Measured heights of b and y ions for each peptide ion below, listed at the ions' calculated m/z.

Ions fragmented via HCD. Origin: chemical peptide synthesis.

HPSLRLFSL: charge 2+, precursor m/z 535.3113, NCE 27
110.071; 581 (imm. H)
132.102; 37 (y1)
219.134; 56 (y2)
235.119; 395 (b2)
322.151; 6 (b3)
366.202; 10 (y3)
426.248; 25 (b7^2)
466.782; 788 (y8^2)
469.764; 93 (b8^2)
635.388; 16 (y5)
748.472; 52 (y6)
835.504; 370 (y7)
851.489; 10 (b7)
932.556; 999 (y8)
938.521; 8 (b8)

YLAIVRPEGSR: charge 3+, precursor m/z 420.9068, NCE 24
175.119; 8 (y1)
262.151; 1 (y2)
273.138; 2 (y5^2)
277.155; 64 (b2)
319.172; 10 (y3)
348.192; 14 (b3)
351.188; 6 (y6^2)
400.722; 58 (y7^2)
457.264; 106 (y8^2)
461.276; 1 (b4)
471.774; 2 (b8^2)
492.783; 999 (y9^2)
545.268; 16 (y5)
549.325; 186 (y10^2)
560.344; 1 (b5)

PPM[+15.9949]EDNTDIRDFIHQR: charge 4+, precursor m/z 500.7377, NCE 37
175.119; 251 (y1)
195.113; 21 (b2)
220.622; 316 (y3^2)
277.164; 35 (y4^2)
303.178; 377 (y2)
342.148; 18 (b3)
350.698; 70 (y5^2)
362.205; 739 (y8^3)
400.548; 20 (y9^3)
440.236; 721 (y3)
471.191; 16 (b4)
486.262; 64 (y7^2)
510.587; 12 (y12^3)
542.804; 999 (y8^2)
553.320; 77 (y4)
586.218; 57 (b5)
600.318; 199 (y9^2)
650.777; 58 (b11^2)
650.841; 66 (y10^2)
700.261; 42 (b6)
700.389; 112 (y5)
707.863; 270 (y11^2)
724.312; 23 (b12^2)
765.376; 232 (y12^2)
780.854; 35 (b13^2)
815.416; 99 (y6)
829.898; 279 (y13^2)
903.415; 37 (y14^2)
916.335; 59 (b8)

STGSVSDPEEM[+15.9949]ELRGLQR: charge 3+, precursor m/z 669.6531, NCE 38
175.119; 338 (y1)
189.087; 344 (b2)
246.108; 101 (b3)
303.178; 39 (y2)
333.140; 96 (b4)
371.738; 99 (y6^2)
432.209; 25 (b5)
436.259; 63 (y7^2)
473.283; 165 (y4)
509.777; 51 (y8^2)
574.298; 101 (y9^2)
638.819; 34 (y10^2)
687.346; 999 (y11^2)
742.468; 65 (y6)
744.859; 51 (y12^2)
788.375; 182 (y13^2)
837.909; 55 (y14^2)
881.425; 21 (y15^2)
909.936; 74 (y16^2)

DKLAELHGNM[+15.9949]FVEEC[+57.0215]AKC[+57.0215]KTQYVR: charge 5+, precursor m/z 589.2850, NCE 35
175.119; 999 (y1)
244.129; 361 (b2)
274.187; 122 (y2)
333.682; 25 (y5^2)
357.213; 210 (b3)
361.531; 30 (y8^3)
375.850; 55 (b10^3)
397.730; 40 (y6^2)
404.222; 19 (b7^2)
428.250; 54 (b4)
437.251; 337 (y3)
438.553; 73 (y10^3)
477.745; 154 (y7^2)
481.567; 30 (y11^3)
489.754; 432 (b9^2)
524.582; 45 (y12^3)
541.792; 208 (y8^2)
557.293; 163 (b5)
563.271; 388 (b10^2)
565.309; 261 (y4)
577.311; 302 (y9^2)
636.806; 54 (b11^2)
657.326; 357 (y10^2)
666.357; 295 (y5)
670.377; 82 (b6)
721.848; 245 (y11^2)
758.347; 83 (y18^3)
786.369; 521 (y12^2)
794.452; 181 (y6)
835.903; 170 (y13^2)
862.735; 40 (y21^3)
909.437; 86 (y14^2)
954.483; 260 (y7)
1082.578; 61 (y8)
1153.615; 26 (y9)

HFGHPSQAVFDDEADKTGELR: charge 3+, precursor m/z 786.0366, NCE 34
175.119; 999 (y1)
285.135; 457 (b2)
288.203; 596 (y2)
431.701; 887 (b8^2)
479.215; 630 (b4)
575.315; 438 (y5)
698.323; 622 (y12^2)
703.410; 621 (y6)
747.857; 426 (y13^2)
939.447; 380 (y17^2)
1133.543; 379 (y10)
1248.570; 437 (y11)
1395.639; 549 (y12)

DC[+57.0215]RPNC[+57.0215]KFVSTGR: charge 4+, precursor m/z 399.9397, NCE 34
167.098; 30 (y3^2)
175.119; 571 (y1)
210.614; 31 (y4^2)
216.587; 58 (b3^2)
232.140; 444 (y2)
260.148; 10 (y5^2)
276.065; 55 (b2)
322.134; 17 (b5^2)
333.188; 639 (y3)
389.198; 19 (y10^3)
397.730; 12 (y7^2)
402.150; 11 (b6^2)
420.220; 999 (y4)
432.166; 138 (b3)
441.231; 72 (y11^3)
494.575; 20 (y12^3)
519.289; 306 (y5)
529.219; 21 (b4)
539.732; 100 (b8^2)
643.262; 38 (b5)
666.357; 181 (y6)
803.292; 32 (b6)
931.387; 20 (b7)

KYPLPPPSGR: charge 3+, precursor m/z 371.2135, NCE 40
175.119; 999 (y1)
195.113; 28 (b3^2)
208.616; 16 (y4^2)
232.140; 19 (y2)
257.143; 17 (y5^2)
292.166; 70 (b2)
319.172; 74 (y3)
389.218; 69 (b3)
416.225; 568 (y4)
502.302; 178 (b4)
513.278; 335 (y5)
610.331; 19 (y6)

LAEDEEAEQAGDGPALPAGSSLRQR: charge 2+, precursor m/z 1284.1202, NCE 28
175.119; 51 (y1)
303.178; 23 (y2)
655.370; 484 (y13^2)
687.283; 37 (b6)
758.320; 47 (b7)
840.942; 114 (y17^2)
887.363; 99 (b8)
905.464; 17 (y18^2)
940.982; 101 (y19^2)
971.538; 54 (y9)
1005.504; 69 (y20^2)
1015.421; 87 (b9)
1070.025; 341 (y21^2)
1086.459; 83 (b10)
1127.538; 66 (y22^2)
1192.060; 18 (y23^2)
1258.507; 474 (b12)
1309.734; 999 (y13)
1596.702; 17 (b16)

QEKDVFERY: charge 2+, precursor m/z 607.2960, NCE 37
182.081; 63 (y1)
251.119; 62 (b4^2)
258.108; 43 (b2)
338.182; 303 (y2)
386.203; 9 (b3)
467.225; 165 (y3)
478.745; 54 (y7^2)
516.759; 317 (b8^2)
614.293; 719 (y4)
713.362; 938 (y5)
828.389; 999 (y6)
956.484; 515 (y7)
1085.526; 85 (y8)

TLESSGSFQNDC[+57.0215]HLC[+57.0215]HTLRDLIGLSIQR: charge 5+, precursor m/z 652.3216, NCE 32
175.119; 202 (y1)
215.139; 999 (b2)
303.178; 105 (y2)
344.182; 111 (b3)
416.262; 91 (y3)
431.214; 25 (b4)
503.294; 274 (y4)
585.851; 21 (y10^2)
599.005; 19 (y15^3)
616.378; 36 (y5)
642.393; 53 (y11^2)
644.691; 61 (y16^3)
662.299; 31 (b7)
673.399; 242 (y6)
692.917; 135 (y12^2)
698.035; 283 (y17^3)
736.377; 184 (y18^3)
761.447; 197 (y13^2)
774.392; 626 (y19^3)
786.483; 72 (y7)
817.078; 297 (y20^3)
841.462; 258 (y14^2)
866.101; 278 (y21^3)
895.111; 158 (y22^3)
898.004; 157 (y15^2)
914.118; 231 (y23^3)
943.129; 137 (y24^3)
966.533; 90 (y16^2)
972.140; 41 (y25^3)
1046.549; 94 (y17^2)
1104.062; 43 (y18^2)
1161.084; 59 (y19^2)

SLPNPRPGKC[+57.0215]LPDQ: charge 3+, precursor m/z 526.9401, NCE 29
147.076; 127 (y1)
201.123; 179 (b2)
262.103; 36 (y2)
359.156; 231 (y3)
410.227; 14 (b8^2)
412.219; 4 (b4)
472.240; 22 (y4)
509.272; 4 (b5)
535.774; 3 (y9^2)
584.301; 446 (y10^2)
641.322; 178 (y11^2)
659.358; 4 (b12^2)
689.848; 999 (y12^2)
914.440; 26 (y8)
1167.594; 30 (y10)
1281.637; 5 (y11)

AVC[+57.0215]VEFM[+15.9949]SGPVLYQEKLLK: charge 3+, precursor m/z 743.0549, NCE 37
147.113; 832 (y1)
171.113; 691 (b2)
260.197; 450 (y2)
331.143; 999 (b3)
373.281; 406 (y3)
501.376; 333 (y4)
630.419; 245 (y5)
706.323; 235 (b6)
758.477; 313 (y6)
921.540; 774 (y7)
1034.625; 569 (y8)
1230.746; 318 (y10)
1287.767; 214 (y11)
1374.799; 278 (y12)

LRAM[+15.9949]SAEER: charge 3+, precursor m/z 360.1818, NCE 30
175.119; 812 (y1)
270.192; 135 (b2)
304.162; 765 (y2)
341.230; 272 (b3)
433.204; 999 (y3)
483.227; 104 (y8^2)
488.265; 273 (b4)
504.241; 220 (y4)
575.297; 378 (b5)
591.273; 252 (y5)